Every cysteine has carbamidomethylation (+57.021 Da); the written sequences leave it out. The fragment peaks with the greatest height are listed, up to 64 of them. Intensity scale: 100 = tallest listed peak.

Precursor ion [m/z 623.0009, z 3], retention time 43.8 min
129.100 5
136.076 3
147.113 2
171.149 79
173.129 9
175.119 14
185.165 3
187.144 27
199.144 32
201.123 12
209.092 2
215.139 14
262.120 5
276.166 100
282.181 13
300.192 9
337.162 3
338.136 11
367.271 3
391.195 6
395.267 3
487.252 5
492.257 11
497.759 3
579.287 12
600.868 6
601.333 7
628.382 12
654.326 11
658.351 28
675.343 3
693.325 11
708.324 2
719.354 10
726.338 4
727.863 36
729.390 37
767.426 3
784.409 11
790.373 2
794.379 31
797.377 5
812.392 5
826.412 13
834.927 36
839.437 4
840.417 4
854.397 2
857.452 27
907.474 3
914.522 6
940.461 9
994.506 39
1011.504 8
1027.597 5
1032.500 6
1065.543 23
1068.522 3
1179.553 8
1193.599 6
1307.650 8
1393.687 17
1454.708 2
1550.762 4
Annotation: 175.12 [y(1) +R] | 276.17 [y(2) +T] | 391.20 [y(3) +D] | 601.33 [y(5) +PI] | 658.35 [y(6) +G] | 729.39 [y(7) +A] | 857.45 [y(8) +Q] | 994.51 [y(9) +H] | 497.76 [y(9)++] | 1065.54 [y(10) +A] | 1193.60 [y(11) +Q] | 1307.65 [y(12) +N] | 654.33 [y(12)++] | 1454.71 [y(13) +F] | 727.86 [y(13)++] | 784.41 [y(14)++ +L] | 834.93 [y(15)++ +T] | 199.14 [b(2) +VV] | 300.19 [b(3) +T] | 487.25 [y(4)-NH3] | 839.44 [y(8)-H2O] | 840.42 [y(8)-NH3] | 719.35 [y(13)-NH3++] | 1550.76 [y(14)-NH3] | 826.41 [y(15)-NH3++] | 282.18 [b(3)-H2O] | 395.27 [b(4)-H2O] | 171.15 [a(2)] | 173.13 [VT-CO internal] | 187.14 [TL-CO internal] | 201.12 [VT internal] | 215.14 [TL internal] | 262.12 [FN internal] | 337.16 [QAH internal]
Suggested sequence: VVTLFNQAHQAGPIDTR
Confidence in the match: 99%
Modifications: none
Mass error: +3.3 ppm
Share of listed intensity explained: 76%
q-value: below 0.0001
From protein: Enoyl reductase (ER) domain-containing protein (SMACR_08655, A0A8S8ZHV9)
Position in protein: 92-108
Observed mass: 1865.981 Da

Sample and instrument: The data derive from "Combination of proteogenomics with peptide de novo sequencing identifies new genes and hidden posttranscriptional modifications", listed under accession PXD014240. Taxon: Sordaria macrospora. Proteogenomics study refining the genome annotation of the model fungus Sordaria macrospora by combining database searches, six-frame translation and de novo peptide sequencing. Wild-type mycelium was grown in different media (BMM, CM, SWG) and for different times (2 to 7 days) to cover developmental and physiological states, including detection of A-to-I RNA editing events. The digest was prepared with trypsin.